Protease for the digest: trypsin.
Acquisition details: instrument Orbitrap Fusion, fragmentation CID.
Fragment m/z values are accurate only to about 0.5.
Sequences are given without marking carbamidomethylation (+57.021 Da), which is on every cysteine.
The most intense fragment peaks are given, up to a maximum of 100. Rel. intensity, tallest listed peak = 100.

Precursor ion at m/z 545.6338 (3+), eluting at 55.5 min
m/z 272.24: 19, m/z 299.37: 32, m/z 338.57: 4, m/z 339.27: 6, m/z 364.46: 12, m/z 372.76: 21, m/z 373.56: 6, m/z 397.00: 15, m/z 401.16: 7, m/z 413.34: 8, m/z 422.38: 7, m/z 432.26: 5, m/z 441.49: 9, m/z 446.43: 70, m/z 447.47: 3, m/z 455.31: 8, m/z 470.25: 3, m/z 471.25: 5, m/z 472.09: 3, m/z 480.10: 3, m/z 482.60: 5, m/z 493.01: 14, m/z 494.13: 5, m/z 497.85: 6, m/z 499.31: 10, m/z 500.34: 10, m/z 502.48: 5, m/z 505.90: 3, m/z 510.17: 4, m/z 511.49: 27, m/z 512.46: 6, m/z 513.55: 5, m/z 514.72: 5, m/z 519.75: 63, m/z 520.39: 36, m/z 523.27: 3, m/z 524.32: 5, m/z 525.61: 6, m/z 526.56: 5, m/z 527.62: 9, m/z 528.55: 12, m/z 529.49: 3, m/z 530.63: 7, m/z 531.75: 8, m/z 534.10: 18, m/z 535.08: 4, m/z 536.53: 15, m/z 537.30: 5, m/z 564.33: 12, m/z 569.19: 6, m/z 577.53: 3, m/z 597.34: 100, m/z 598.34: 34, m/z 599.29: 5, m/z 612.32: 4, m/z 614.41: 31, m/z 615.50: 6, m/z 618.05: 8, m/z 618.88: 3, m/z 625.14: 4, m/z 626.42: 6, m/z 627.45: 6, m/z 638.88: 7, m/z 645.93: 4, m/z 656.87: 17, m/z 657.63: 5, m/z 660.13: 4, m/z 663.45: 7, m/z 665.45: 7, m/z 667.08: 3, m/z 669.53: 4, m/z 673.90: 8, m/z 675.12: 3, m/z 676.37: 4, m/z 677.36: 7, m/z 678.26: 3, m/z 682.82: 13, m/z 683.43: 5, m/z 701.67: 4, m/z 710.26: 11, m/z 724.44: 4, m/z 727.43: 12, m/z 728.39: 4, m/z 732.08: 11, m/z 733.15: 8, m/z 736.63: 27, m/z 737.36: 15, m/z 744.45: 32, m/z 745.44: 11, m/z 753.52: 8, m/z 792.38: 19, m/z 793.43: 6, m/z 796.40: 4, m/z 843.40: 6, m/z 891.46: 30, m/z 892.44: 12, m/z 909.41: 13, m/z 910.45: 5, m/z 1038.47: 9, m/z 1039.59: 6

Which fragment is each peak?
272.24 y(2) | 299.37 y(5)^2+ | 372.76 y(6)^2+ | 397.00 b(8)^2+ | 401.16 y(3) | 413.34 y(7)-18^2+ | 446.43 b(9)^2+ | 519.75 b(10)^2+ | 536.53 y(9)^2+ | 564.33 b(6) | 597.34 y(5) | 598.34 y(5) 13C | 618.05 b(12)^2+ | 677.36 b(7) | 678.26 b(7) 13C | 682.82 b(13)^2+ | 744.45 y(6) | 745.44 y(6) 13C | 792.38 b(8) | 793.43 b(8) 13C | 843.40 y(7) | 891.46 b(9) | 892.44 b(9) 13C | 1038.47 b(10) | 1039.59 b(10) 13C

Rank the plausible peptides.
HLNGAAIDVFPVEPR - very strong

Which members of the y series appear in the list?
y2, y3, y5, y6, y7 and y9.

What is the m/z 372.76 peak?
m/z 372.76 represents y(6)^2+, namely the last 6 residues (FPVEPR), charge 2+.